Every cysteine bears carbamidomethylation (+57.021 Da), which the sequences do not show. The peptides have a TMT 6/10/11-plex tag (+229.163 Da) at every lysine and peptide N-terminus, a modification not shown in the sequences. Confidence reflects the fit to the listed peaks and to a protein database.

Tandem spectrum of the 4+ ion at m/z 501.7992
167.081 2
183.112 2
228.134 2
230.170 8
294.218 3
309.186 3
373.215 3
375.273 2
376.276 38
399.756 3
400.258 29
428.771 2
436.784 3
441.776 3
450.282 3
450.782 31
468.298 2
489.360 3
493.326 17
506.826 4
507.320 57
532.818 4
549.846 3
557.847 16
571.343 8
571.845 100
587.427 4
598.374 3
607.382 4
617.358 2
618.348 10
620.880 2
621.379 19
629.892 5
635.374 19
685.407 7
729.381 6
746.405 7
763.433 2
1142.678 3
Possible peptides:
* KPDTIEVQQMK 0.99
Monoisotopic mass: 2003.1694 Da; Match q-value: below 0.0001; Stretches of unproven order: P2-D3, I5-E6
Peak assignments:
m/z 376.28: y1 +K
m/z 507.32: y2 +M
m/z 635.37: y3 +Q
m/z 763.43: y4 +Q
m/z 587.43: b1 +K
m/z 294.22: b1++
m/z 400.26: b3++ +PD
m/z 450.78: b4++ +T
m/z 1142.68: b6 +IE
m/z 571.85: b6++
m/z 621.38: b7++ +V
m/z 685.41: b8++ +Q
m/z 618.35: y3-NH3
m/z 746.41: y4-NH3
m/z 441.78: b4-H2O++
m/z 228.13: int(VQ)
m/z 230.17: cleaved tag

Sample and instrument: Taxonomy: Homo sapiens. The study tests whether reduced nicotinamide mononucleotide (NMNH) raises NAD+ and NADH more strongly than NMN and how it affects glycolysis, the TCA cycle and cell growth. Proteomics of human cultured cells treated with NMNH or control used TMT sixplex labelling, so each run holds a mix of conditions, apparently split into HPLC fractions. The digestion used trypsin. Spectra were acquired by HCD fragmentation; the instrument was Orbitrap Fusion Lumos.